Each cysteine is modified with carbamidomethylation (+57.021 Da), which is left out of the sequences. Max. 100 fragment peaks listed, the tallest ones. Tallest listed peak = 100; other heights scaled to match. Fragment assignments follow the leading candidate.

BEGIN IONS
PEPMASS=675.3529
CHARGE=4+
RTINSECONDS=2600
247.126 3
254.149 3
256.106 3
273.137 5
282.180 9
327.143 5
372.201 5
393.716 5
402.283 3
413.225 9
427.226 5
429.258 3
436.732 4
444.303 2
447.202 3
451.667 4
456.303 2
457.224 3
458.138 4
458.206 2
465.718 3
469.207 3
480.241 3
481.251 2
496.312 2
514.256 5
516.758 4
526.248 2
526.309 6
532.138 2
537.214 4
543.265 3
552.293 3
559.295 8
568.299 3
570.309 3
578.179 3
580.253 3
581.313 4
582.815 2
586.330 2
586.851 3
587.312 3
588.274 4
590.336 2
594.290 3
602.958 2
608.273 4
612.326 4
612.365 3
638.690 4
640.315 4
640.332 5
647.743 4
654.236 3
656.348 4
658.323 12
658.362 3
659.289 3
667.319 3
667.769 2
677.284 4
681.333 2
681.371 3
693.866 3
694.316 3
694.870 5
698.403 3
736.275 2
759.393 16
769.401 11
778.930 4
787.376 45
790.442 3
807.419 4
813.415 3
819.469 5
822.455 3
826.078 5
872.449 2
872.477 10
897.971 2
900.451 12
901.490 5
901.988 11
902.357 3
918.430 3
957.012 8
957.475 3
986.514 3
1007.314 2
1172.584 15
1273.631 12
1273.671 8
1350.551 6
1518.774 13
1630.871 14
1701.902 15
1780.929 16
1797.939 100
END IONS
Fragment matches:
ion	m/z
y3	444.30
y7	872.45
y7++	436.73
y10	1172.58
y11	1273.63
y12++	693.87
y13++	759.39
y14	1630.87
y15	1701.90
b6	658.32
b7	787.38
b8	900.45
b18++	957.48
y14-NH3++	807.42
y16-H2O	1780.93
b6-H2O	640.32
b11-NH3++	582.82
internal IPA	282.18
internal EDIR	514.26
Peptide: RDPAFAEIPALMLTAQTSPEDIRR
Probability: 99%
Mods: none
Formula: C117H192N34O37S
Theoretical neutral mass: 2697.3908 Da
Error: -3.1 ppm
Bond coverage: 12 of 23
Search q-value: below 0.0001
From protein: Two-component receiver domain protein (CCNA_00625, A0A0H3C5W1)
Residues: 71-94
Organism: Caulobacter vibrioides
Precursor neutral mass: 2697.382 Da
Order not fixed by the main ion series: R1-A6, A15-T17, P19-D21, I22-R24

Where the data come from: Sample source (organism): Caulobacter vibrioides NA1000. Sample details: strain: NA1000; material: whole cells. Digestion enzyme: trypsin. These spectra were measured on timsTOF Pro.